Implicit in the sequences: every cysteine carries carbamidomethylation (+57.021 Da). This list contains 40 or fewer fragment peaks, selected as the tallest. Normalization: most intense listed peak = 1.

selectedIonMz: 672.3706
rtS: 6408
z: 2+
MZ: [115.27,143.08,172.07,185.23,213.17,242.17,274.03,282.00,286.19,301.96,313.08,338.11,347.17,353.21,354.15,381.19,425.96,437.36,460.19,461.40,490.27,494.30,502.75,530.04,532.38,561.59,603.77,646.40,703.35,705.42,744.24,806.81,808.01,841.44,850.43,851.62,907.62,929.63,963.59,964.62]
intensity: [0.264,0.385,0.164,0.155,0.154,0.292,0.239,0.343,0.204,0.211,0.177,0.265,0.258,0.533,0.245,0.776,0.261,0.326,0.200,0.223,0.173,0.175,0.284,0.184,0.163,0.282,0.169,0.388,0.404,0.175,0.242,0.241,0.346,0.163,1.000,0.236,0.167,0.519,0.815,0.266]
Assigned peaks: {"347.17": "y3+", "460.19": "y4+", "703.35": "y6+", "850.43": "y7+", "425.96": "y7++", "963.59": "y8+", "282.00": "b3+", "381.19": "b4+", "494.30": "b5+", "353.21": "a4+", "851.62": "y7+ M+1", "964.62": "y8+ M+1"}
Proposed peptide: [Gln->pyro-Glu]-QVAVLFQDITAR (99%)
Molecular formula: C61H98N16O18
Theoretical neutral mass: 1342.7245 Da
Intensity explained: 44%
Neutral mass: 1342.727 Da

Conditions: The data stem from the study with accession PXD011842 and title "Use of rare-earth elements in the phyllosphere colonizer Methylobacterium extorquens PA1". Species of origin: Methylorubrum extorquens PA1. Conditions of this sample: strain: PA1; material: bacterial cells. Peptides were produced with trypsin as the protease. The instrument in this experiment was Orbitrap Fusion; ions were fragmented by HCD. Fragment masses are of low resolution, good to about 0.5 m/z.